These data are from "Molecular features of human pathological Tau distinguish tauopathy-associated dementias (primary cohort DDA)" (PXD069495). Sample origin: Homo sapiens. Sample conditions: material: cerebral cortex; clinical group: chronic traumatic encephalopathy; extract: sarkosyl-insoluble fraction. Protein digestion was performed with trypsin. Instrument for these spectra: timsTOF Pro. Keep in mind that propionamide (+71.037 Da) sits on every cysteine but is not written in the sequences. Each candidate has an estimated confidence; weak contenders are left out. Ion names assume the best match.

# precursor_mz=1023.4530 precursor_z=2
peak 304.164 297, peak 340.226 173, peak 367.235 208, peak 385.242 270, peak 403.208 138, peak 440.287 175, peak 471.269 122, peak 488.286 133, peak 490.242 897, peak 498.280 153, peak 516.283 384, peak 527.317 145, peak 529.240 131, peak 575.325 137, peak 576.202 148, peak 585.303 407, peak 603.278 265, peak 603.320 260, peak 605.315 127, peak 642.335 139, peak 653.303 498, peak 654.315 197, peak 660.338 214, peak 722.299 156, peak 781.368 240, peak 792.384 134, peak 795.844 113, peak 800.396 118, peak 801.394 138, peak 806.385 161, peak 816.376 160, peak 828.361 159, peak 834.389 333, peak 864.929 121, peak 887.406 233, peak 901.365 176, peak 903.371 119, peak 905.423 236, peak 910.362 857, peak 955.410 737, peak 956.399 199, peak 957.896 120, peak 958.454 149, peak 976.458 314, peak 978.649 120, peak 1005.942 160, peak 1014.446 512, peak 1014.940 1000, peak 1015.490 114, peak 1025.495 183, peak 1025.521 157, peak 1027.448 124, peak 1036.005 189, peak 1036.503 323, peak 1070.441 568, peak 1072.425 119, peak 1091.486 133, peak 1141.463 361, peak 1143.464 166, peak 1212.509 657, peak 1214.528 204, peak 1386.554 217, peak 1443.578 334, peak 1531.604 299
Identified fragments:
ion	m/z
y2 +ER	304.164
y3 +W	490.242
y4 +Y	653.303
y5 +Q	781.368
y6 +C	955.410
y7 +D	1070.441
y8 +A	1141.463
y9 +A	1212.509
y10 +C	1386.554
y11 +G	1443.578
y11++	722.299
y15++	910.362
b4	385.242
b5 +M	516.283
b6 +S	603.320
b7 +G	660.338
b8 +C	834.389
b9 +A	905.423
b10 +A	976.458
b11 +D	1091.486
y15-H2O++	901.365
y16-H2O++	957.896
b4-H2O	367.235
b5-H2O	498.280
b6-H2O	585.303
b7-H2O	642.335
b8-H2O	816.376
b9-H2O	887.406
b10-H2O	958.454
a5	488.286
a6	575.325
a8	806.385
prec-H2O++	1014.446
prec-NH3++	1014.940
Likeliest peptide: LLGTMSGCAADCQYWER (firm)
Mods: only the fixed ones | Calculated mass: 2044.8805 Da | Error: +5.3 ppm | Intensity explained: 70% | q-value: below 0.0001 | Protein: Proteasome subunit beta type-8 (PSMB8, P28062) | Protein positions: 113-129 | Specificity: one end was not made by the enzyme | Residues whose order the peaks leave open: G3-T4, E16-R17